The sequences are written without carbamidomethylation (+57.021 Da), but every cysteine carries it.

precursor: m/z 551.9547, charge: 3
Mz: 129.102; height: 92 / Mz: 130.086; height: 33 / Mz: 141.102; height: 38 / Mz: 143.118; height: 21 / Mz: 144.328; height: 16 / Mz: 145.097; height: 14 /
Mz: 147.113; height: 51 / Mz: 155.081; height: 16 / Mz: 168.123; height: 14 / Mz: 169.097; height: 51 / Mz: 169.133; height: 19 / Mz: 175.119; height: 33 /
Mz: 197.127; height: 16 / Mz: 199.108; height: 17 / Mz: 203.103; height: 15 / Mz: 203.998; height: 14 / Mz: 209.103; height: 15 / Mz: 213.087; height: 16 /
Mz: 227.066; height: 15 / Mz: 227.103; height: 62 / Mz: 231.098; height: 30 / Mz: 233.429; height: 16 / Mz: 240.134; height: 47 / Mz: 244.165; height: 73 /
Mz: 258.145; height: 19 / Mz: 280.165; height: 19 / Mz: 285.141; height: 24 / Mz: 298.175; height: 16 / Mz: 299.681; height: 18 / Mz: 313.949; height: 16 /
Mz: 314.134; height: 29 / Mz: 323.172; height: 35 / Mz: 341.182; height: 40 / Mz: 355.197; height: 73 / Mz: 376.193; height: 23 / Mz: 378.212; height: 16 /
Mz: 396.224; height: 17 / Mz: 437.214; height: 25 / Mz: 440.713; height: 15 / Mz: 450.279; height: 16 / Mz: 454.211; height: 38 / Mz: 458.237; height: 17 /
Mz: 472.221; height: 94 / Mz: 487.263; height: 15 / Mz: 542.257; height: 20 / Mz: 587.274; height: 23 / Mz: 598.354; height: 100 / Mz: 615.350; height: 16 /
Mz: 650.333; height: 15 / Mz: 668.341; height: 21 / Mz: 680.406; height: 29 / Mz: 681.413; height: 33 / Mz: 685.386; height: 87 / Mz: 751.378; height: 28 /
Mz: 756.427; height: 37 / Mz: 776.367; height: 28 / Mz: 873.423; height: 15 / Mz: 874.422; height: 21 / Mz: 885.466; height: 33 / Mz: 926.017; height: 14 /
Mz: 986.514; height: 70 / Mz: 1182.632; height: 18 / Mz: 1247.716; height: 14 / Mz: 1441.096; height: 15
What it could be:
1. PAATMPVTEASPEKPK, probability 99%
Mods: none; Calculated mass: 1652.8444 Da; Precursor mass error: -1.3 ppm; Share of listed intensity explained: 70%; Bond coverage: 11 of 15; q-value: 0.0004; Protein: 2',3'-cyclic-nucleotide 3'-phosphodiesterase (cnp, A0A671XM69); Taxon: Sparus aurata; Precursor neutral mass: 1652.842 Da
Matched peaks: 598.354 [y5], 472.221 [b5], 129.102 [y1-H2O], 685.386 [y6], 244.165 [y2], 355.197 [int PEK], 986.514 [y9], 227.103 [int PE], 169.097 [b2], 147.113 [y1], 240.134 [b3], 341.182 [b4], 454.211 [b5-H2O], 141.102 [a2], 756.427 [y7], 323.172 [b4-H2O], 885.466 [y8], 130.086 [y1-NH3], 231.098 [int TE], 314.134 [int SPE], 751.378 [b8-H2O], 668.341 [b7], 169.133 [int PV-CO], 258.145 [int EK], 280.165 [int PVT-H2O], 299.681 [y5++], 1182.632 [y11], 199.108 [int PE-CO], 298.175 [int PVT], 197.127 [int PV], 213.087 [int TE-H2O], 203.103 [int TE-CO], 650.333 [b7-H2O]

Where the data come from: The sample analysed here came from Sparus aurata. Conditions of this sample: material: skin mucus; treatment: hypoxia. The proteins were cleaved with trypsin. The instrument was Q Exactive.